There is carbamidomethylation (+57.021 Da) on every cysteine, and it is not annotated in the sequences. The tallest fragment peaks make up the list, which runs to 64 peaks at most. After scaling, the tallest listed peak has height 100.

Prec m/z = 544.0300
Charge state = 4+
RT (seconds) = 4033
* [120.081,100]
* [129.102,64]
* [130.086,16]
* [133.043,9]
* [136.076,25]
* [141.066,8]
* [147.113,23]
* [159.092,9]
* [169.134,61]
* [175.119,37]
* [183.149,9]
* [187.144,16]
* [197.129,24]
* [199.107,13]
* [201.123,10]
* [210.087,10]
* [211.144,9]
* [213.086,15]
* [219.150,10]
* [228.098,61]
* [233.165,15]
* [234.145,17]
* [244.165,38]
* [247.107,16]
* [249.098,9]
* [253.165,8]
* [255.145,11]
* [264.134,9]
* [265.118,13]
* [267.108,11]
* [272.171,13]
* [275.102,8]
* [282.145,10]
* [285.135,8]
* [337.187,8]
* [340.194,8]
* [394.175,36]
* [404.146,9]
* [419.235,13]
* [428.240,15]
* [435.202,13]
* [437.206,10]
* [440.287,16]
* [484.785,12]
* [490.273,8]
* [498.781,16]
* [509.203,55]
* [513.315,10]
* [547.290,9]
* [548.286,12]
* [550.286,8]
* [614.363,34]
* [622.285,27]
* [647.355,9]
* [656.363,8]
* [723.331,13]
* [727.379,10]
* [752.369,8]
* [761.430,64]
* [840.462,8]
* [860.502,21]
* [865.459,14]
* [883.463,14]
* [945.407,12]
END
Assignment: EHKLDFILPVGGGSTIDCSK, 90%
Modified residues: only the fixed ones | Elemental formula: C95H153N25O31S | Theoretical neutral mass: 2172.0885 Da | Precursor mass error: +1.1 ppm | Share of listed intensity explained: 36% | Cleavages seen: 9 of 19 | Source protein: Alcohol dehydrogenase, iron-containing (TDE_1915, Q73LF0) | Position in protein: 86-105 | Neutral mass: 2172.091 Da
Peak labels: 147.113 (y1) | 234.145 (y2) | 394.175 (y3) | 509.203 (y4) | 622.285 (y5) | 723.331 (y6) | 267.108 (b2) | 883.463 (b7) | 498.781 (b8²⁺) | 129.102 (y1-H2O) | 130.086 (y1-NH3) | 249.098 (b2-H2O) | 490.273 (b4-H2O) | 752.369 (b6-H2O) | 865.459 (b7-H2O) | 120.081 (F immonium) | 133.043 (C(cam) immonium)

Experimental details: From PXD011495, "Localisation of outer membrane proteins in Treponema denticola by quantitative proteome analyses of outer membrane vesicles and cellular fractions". Taxon: Treponema denticola ATCC 35405. Conditions of this sample: strain: ATCC 35405. Cleavage enzyme: trypsin. MS/MS acquired on Q Exactive.